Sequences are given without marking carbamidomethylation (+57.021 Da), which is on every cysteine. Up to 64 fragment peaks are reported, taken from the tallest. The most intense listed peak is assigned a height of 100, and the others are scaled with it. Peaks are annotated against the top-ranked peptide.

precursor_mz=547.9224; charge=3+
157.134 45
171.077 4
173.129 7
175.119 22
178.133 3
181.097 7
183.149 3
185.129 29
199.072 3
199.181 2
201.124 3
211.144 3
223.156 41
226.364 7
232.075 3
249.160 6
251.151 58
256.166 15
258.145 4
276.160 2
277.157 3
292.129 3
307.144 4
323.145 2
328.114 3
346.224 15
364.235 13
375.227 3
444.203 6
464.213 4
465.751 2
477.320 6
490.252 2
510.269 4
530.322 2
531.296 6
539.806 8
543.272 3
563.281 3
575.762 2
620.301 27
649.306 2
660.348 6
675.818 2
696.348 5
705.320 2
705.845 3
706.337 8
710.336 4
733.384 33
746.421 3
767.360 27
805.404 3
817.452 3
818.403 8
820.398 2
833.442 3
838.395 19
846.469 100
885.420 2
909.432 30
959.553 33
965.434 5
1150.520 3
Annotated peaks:
292.129  b2
307.144  y2
444.203  y3
543.272  y4
575.762  y9²⁺
675.818  y11²⁺
706.337  y5
805.404  y6
965.434  y7
1150.520  y9
Likeliest peptide: YQSLGQCVYVHCK [90%]
Matched intensity: 6%
Bond coverage: 8 of 12
Protein: Phosphatidylglycerophosphatase and protein-tyrosine phosphatase 1 (PTPMT1, Q8WUK0)
Position in protein: 121-133
Precursor neutral mass: 1640.745 Da
Likely co-fragmented peptide: HLLIGVSSDR (2+), giving y1 175.119, b2 251.151, b3 364.235, y4 464.213, b4 477.320, y5 563.281, y6 620.301, y7 733.384, y8 846.469, y9 959.553

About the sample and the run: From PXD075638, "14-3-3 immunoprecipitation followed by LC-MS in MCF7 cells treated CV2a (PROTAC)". The sample originates from Homo sapiens. Sample conditions: strain: MCF7; material: cells; extract: pan-14-3-3 immunoprecipitation. The digestion used trypsin. For these measurements the instrument was Orbitrap Exploris 480 and fragmentation was done by HCD.